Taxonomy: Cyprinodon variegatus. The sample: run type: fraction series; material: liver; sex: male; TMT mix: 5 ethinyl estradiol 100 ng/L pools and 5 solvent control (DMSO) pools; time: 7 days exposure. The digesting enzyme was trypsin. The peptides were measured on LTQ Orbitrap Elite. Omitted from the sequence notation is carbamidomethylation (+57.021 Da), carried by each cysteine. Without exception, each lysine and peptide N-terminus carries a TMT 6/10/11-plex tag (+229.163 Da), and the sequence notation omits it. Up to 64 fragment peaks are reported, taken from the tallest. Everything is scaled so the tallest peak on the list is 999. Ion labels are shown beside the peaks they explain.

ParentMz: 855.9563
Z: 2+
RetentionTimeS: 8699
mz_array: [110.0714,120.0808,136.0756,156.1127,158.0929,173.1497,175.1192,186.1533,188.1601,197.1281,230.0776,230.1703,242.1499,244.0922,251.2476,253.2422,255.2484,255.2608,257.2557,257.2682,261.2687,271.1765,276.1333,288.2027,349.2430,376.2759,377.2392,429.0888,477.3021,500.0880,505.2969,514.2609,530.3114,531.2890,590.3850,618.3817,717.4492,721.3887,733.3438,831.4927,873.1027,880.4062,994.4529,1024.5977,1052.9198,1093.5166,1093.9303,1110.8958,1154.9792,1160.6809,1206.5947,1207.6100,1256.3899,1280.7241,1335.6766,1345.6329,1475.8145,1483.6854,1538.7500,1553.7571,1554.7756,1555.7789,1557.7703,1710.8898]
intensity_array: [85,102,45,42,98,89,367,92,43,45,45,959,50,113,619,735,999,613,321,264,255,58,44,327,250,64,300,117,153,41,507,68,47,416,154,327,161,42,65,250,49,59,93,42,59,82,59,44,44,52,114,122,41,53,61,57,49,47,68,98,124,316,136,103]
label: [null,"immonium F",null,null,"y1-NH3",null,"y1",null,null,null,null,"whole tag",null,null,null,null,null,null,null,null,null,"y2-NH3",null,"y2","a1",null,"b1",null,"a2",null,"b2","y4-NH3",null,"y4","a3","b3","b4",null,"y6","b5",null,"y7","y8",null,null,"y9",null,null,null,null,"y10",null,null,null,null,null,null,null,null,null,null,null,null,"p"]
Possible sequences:
- FQLVNFSDNELR, probability 99%
Modifications: only the fixed ones; Formula: C74[13C]4H120N19[15N]O23; Calculated monoisotopic mass: 1709.8940 Da; Precursor mass error: +2.4 ppm; Explained intensity: 44%; Backbone bonds with an ion: 9 of 11; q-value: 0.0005; Observed mass: 1709.898 Da; Order taken from the database: S7-D8, N9-E10